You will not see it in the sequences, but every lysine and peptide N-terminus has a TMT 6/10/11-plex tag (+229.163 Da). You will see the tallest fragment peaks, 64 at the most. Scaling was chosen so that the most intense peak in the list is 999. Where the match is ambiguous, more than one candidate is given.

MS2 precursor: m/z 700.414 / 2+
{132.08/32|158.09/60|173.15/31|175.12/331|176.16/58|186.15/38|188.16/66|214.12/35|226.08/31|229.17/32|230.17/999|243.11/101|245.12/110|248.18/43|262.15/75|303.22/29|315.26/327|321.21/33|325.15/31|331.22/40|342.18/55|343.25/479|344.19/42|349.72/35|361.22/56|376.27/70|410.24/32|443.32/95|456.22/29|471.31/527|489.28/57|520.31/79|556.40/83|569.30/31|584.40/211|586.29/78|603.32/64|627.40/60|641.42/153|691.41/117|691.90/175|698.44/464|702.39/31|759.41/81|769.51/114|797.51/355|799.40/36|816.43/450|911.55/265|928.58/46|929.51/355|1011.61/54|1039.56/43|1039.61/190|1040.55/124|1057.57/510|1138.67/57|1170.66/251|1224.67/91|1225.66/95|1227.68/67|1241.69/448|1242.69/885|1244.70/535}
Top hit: LQLGGVNQVSR, very high, 99%
Formula: C57[13C]4H107N18[15N]O18; Calculated mass: 1398.8146 Da; Explained intensity: 70%; Bond coverage: 10 of 10; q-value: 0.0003; Residues the ladder does not order: none
Peak assignments: 230.17 cleaved tag, 471.31 b2+, 1057.57 y10+, 343.25 b1+, 698.44 b5+, 816.43 y8+, 929.51 y9+, 797.51 b6+, 175.12 y1+, 315.26 a1+, 911.55 b7+, 584.40 b3+, 1039.61 b8+, 691.90 p-NH3++, 641.42 b4+, 1040.55 y10-NH3+, 691.41 p-H2O++, 769.51 a6+, 245.12 y2-NH3+, 243.11 int. NQ, 443.32 a2+, 556.40 a3+, 759.41 y7+, 586.29 y5-NH3+, 262.15 y2+, 603.32 y5+, 158.09 y1-NH3+, 1138.67 b9+, 489.28 y4+, 361.22 y3+, 342.18 int. VNQ, 1011.61 a8+, 1039.56 y10-H2O+, 344.19 y3-NH3+, 799.40 y8-NH3+, 214.12 int. VN, 702.39 y6+

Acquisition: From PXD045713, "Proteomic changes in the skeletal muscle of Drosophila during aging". In terms of species, the sample is from Drosophila melanogaster. Recorded for this sample: run type: fraction series; strain: w1118; material: thorax (skeletal muscle), male; mixed conditions: age 1 week and 8 weeks; fraction: 3. The enzyme used for digestion was trypsin. Recorded with HCD fragmentation (instrument: Orbitrap Fusion).